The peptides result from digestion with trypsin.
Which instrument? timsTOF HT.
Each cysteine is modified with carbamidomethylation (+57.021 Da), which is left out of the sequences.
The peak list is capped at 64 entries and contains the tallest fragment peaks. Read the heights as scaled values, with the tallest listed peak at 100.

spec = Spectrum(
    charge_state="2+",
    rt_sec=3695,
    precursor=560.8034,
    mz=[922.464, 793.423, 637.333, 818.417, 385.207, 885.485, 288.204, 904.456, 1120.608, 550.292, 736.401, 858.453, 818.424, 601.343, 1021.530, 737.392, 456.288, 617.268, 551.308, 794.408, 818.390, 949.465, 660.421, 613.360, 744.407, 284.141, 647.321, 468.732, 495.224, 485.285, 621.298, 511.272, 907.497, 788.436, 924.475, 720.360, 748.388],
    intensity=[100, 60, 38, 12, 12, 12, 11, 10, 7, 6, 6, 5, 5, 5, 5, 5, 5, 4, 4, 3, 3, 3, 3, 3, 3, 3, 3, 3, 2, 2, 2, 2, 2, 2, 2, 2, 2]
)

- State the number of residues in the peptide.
  10 residues long.

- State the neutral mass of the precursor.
  In daltons, 1119.592, from (m/z − 1.00728) × 2.

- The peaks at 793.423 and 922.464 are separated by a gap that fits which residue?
  The residue mass of glutamate (E) is 129.043, which matches the gap of 129.041.

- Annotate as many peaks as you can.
    288.20 y2
  385.21 b4
  511.27 y9(2+)
  550.29 y4
  637.33 y5
  736.40 y6
  793.42 y7
  904.46 y8-H2O
  922.46 y8
  1021.53 y9
  1120.61 prec

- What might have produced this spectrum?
  VVEGVSFDIR (99%)